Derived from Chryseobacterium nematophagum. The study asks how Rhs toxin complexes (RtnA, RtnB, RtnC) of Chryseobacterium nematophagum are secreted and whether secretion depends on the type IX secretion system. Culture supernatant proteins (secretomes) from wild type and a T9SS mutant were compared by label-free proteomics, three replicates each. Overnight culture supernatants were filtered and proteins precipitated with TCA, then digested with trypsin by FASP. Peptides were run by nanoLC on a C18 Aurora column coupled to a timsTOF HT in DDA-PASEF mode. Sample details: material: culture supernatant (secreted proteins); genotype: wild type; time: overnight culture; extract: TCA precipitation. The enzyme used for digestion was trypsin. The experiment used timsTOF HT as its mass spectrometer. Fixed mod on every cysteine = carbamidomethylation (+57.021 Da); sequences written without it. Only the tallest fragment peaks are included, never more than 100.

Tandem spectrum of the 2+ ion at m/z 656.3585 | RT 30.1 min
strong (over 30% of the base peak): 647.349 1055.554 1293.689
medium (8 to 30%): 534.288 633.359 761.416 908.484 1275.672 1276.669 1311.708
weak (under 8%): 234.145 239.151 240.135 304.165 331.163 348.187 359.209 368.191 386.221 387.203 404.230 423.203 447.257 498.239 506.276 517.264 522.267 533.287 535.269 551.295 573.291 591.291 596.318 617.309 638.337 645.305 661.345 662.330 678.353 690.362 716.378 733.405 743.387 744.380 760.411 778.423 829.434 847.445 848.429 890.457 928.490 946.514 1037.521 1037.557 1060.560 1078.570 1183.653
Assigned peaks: y2 at 234.145 | y3 at 348.187 | y4 at 447.257 | y5 at 534.288 | y6 at 633.359 | y7 at 761.416 | y8 at 908.484 | y9 at 1055.554 | y10 at 1183.653 | b3 at 404.230 | b4 at 551.295 | b6 at 778.423 | b9 at 1078.570 | y3-NH3 at 331.163 | y5-NH3 at 517.264 | b2-H2O at 239.151 | b2-NH3 at 240.135 | b3-H2O at 386.221 | b3-NH3 at 387.203 | b4-H2O at 533.287 | b5-H2O at 661.345 | b5-NH3 at 662.330 | b6-H2O at 760.411 | b7-H2O at 847.445 | b7-NH3 at 848.429 | b8-H2O at 946.514 | b9-H2O at 1060.560 | p-H2O^2+ at 647.349 | p at 1311.708 | internal-FFQ at 423.203
Best candidate: QKFFQVSVNSK - near certain, 99%
Modifications: none
Elemental formula: C60H94N16O17
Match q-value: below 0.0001
Observed mass: 1310.702 Da
Order not shown by the fragments: S10-K11